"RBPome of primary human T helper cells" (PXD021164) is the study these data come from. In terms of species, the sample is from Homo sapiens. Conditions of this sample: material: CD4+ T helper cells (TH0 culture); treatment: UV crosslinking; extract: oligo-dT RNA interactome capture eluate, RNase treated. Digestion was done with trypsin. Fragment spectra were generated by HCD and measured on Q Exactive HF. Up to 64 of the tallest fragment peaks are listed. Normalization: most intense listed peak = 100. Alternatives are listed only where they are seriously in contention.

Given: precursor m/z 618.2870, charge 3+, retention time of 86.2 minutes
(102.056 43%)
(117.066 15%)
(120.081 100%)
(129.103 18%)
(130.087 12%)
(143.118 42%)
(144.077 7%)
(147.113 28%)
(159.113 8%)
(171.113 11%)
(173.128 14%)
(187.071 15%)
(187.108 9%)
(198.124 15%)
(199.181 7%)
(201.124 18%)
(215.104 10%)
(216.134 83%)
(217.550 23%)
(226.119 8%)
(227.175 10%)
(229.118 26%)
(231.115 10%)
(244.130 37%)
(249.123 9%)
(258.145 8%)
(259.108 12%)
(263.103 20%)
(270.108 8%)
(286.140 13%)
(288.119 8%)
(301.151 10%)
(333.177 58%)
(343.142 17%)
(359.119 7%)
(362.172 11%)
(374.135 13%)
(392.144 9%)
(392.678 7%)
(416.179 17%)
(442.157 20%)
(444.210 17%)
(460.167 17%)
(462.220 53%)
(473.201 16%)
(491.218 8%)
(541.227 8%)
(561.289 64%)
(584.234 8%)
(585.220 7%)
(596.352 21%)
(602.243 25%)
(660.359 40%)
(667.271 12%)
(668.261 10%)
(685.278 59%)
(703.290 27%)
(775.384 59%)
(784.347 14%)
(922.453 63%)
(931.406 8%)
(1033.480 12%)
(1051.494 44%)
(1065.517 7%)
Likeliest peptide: (cam)-SVGDGETVEFDVVEGEK, probability 60%; alternatively SVGD(cam)GETVEFDVVEGEK, probability 5%
Observed mass: 1851.839 Da
Assignments, taking the likeliest candidate:
(102.056 43%) "immonium E"
(117.066 15%) "a1"
(120.081 100%) "immonium F"
(129.103 18%) "y1-H2O"
(130.087 12%) "y1-NH3"
(143.118 42%) "?"
(144.077 7%) "?"
(147.113 28%) "y1"
(159.113 8%) "?"
(171.113 11%) "?"
(173.128 14%) "int. TV-CO"
(187.071 15%) "int. GE"
(187.108 9%) "int. DV-CO"
(198.124 15%) "?"
(199.181 7%) "?"
(201.124 18%) "int. TV"
(215.104 10%) "int. DV"
(216.134 83%) "a2"
(217.550 23%) "?"
(226.119 8%) "b2-H2O"
(227.175 10%) "?"
(229.118 26%) "int. VE"
(231.115 10%) "?"
(244.130 37%) "b2"
(249.123 9%) "?"
(258.145 8%) "y2-H2O"
(259.108 12%) "?"
(263.103 20%) "int. FD"
(270.108 8%) "int. GET-H2O"
(286.140 13%) "int. VEG"
(288.119 8%) "int. GET"
(301.151 10%) "b3"
(333.177 58%) "y3"
(343.142 17%) "?"
(359.119 7%) "int. GDGE"
(362.172 11%) "int. FDV"
(374.135 13%) "int. EFD-H2O"
(392.144 9%) "int. EFD"
(392.678 7%) "?"
(416.179 17%) "b4"
(442.157 20%) "?"
(444.210 17%) "y4-H2O"
(460.167 17%) "?"
(462.220 53%) "y4"
(473.201 16%) "b5"
(491.218 8%) "int. VEFD"
(541.227 8%) "?"
(561.289 64%) "y5"
(584.234 8%) "b6-H2O"
(585.220 7%) "?"
(596.352 21%) "?"
(602.243 25%) "b6"
(660.359 40%) "y6"
(667.271 12%) "?"
(668.261 10%) "?"
(685.278 59%) "b7-H2O"
(703.290 27%) "b7"
(775.384 59%) "y7"
(784.347 14%) "b8-H2O"
(922.453 63%) "y8"
(931.406 8%) "b9"
(1033.480 12%) "y9-H2O"
(1051.494 44%) "y9"
(1065.517 7%) "?"